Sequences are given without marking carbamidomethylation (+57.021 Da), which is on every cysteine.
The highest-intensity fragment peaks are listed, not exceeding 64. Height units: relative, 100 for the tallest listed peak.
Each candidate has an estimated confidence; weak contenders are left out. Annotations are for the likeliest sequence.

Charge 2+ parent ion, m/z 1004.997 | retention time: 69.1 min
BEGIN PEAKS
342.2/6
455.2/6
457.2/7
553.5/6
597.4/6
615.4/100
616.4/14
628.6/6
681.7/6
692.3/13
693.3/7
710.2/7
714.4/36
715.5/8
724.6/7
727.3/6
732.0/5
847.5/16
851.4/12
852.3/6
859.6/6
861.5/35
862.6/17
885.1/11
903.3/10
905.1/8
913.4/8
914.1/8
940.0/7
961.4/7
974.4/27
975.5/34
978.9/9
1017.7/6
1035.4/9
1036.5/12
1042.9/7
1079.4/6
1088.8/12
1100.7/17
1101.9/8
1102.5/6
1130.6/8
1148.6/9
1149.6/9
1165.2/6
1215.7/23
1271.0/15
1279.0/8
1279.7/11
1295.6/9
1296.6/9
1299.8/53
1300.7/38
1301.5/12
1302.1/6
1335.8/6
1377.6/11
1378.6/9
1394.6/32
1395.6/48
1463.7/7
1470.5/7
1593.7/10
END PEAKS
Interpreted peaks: 615.4 = y5; 714.4 = y6; 861.5 = y7; 1299.8 = y11; 732.0 = y12++; 961.4 = y16++; 710.2 = b6; 1035.4 = b9; 1148.6 = b10; 1295.6 = b11; 1394.6 = b12; 597.4 = y5-H2O; 692.3 = b6-H2O; 1130.6 = b10-H2O; 1377.6 = b12-NH3; 1463.7 = a13; 616.4 = y5 iso1; 715.5 = y6 iso1; 862.6 = y7 iso1; 1300.7 = y11 iso1; 1378.6 = b12-NH3 iso1
Peptide call: SNSEEYPDILFVPTLER
Assignment confidence: highly likely, 90%
Could also be: -
Share of listed intensity explained: 49% | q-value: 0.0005 | Precursor neutral mass: 2007.979 Da | Residues whose order the peaks leave open: N2-E5, P7-I9, P13-R17

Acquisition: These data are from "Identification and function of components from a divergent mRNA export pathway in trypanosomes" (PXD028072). The analysed material came from Trypanosoma cruzi Dm28c. Sample conditions: strain: Dm28c; treatment: pull-down bait TceIF4AIII. The proteins had been digested by trypsin. For these measurements the instrument was LTQ Orbitrap XL ETD. Fragments were measured at unit resolution, so match them within 0.5 m/z.